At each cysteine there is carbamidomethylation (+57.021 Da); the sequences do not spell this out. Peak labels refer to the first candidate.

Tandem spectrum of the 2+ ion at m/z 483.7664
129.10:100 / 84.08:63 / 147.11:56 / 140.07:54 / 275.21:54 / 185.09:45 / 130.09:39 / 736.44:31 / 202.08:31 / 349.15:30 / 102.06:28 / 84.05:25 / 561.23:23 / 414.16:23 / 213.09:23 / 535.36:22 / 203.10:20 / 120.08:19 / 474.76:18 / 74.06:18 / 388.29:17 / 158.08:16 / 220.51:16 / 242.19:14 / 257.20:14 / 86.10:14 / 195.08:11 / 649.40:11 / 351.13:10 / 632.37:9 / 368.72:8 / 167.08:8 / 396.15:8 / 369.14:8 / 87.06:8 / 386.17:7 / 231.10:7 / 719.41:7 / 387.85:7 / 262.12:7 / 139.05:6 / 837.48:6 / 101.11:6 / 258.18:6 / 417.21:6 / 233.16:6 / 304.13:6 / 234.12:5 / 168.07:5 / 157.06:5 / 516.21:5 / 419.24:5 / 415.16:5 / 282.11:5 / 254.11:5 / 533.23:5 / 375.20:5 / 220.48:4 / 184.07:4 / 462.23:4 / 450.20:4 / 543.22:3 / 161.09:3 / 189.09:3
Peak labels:
y1-H2O 129.10
Imm-K-NH3 84.08
y1 147.11
y2 275.21
y1-NH3 130.09
y6 736.44
int. SN 202.08
int. SNF 349.15
a1 102.06
Imm-E-H2O 84.05
b5-H2O 561.23
b4-H2O 414.16
b2-H2O 213.09
y4 535.36
a2 203.10
Imm-F 120.08
precursor-H2O²⁺ 474.76
Imm-T 74.06
y3 388.29
int. IK 242.19
y2-H2O 257.20
Imm-L/I 86.10
y5 649.40
y5-NH3 632.37
y6²⁺ 368.72
Imm-N 87.06
b2 231.10
y6-NH3 719.41
int. NF 262.12
y7 837.48
Imm-K 101.11
y2-NH3 258.18
int. NF-CO 234.12
y7²⁺ 419.24
int. NFI 375.20
int. SN-H2O 184.07
int. SNFI 462.23
int. TSNF 450.20
int. TS-CO 161.09
int. TS 189.09
Interpretation: ETSNFIKK, secure, 99%
Modifications: none; Theoretical neutral mass: 965.5182 Da; Precursor error: +0.1 ppm; Explained intensity: 75%; Bonds covered: 7 of 7; Taxon: Saccharomyces cerevisiae

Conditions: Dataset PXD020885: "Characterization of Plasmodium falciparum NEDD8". Species sampled: Saccharomyces cerevisiae. The sample: strain: BY4741; material: anti-HA immunoprecipitate of cell lysate; genotype: wild type; treatment: anti-HA immunoprecipitation; medium: YPD; extract: in-gel tryptic digest. Digest: trypsin. The peptide ions were fragmented by HCD; the mass spectrometer was Q Exactive HF.